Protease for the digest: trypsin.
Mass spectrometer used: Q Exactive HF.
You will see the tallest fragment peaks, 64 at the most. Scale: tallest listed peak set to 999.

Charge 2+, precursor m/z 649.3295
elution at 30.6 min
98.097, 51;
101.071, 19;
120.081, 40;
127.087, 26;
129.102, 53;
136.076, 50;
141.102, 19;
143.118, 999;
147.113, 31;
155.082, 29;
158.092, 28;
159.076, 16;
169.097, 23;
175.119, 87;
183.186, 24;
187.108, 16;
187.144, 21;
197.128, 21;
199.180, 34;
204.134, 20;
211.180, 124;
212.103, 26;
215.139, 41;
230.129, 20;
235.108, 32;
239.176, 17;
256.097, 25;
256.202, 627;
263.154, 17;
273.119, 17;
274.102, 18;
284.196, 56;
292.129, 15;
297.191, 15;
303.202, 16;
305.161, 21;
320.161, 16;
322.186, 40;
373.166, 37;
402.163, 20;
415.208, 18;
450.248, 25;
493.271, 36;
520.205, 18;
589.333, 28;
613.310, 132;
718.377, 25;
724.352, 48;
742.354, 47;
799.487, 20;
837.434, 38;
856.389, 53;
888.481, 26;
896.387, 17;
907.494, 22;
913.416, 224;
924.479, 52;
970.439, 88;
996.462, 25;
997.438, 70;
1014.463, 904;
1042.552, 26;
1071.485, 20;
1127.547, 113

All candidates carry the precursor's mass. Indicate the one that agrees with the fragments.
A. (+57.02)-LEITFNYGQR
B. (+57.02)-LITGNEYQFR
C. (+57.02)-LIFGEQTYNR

It is B, (+57.02)-LITGNEYQFR. Match counts for b and y ions: 2 for A, 10 for B and 4 for C.

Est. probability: 90%
Peak labels:
y1 175.119
y2 322.186
y3 450.248
y4 613.310
y5 742.354
y6 856.389
y7 913.416
y8 1014.463
y9 1127.547
b2 284.196
y1-NH3 158.092
y2-NH3 305.161
y7-NH3 896.387
y8-H2O 996.462
y8-NH3 997.438
a1 143.118
a2 256.202
TG internal 159.076
IT-CO internal 187.144
IT-H2O internal 197.128
IT internal 215.139
TGN internal 273.119
YQ internal 292.129
TGNE internal 402.163
imm(Q) 101.071
imm(F) 120.081
imm(Y) 136.076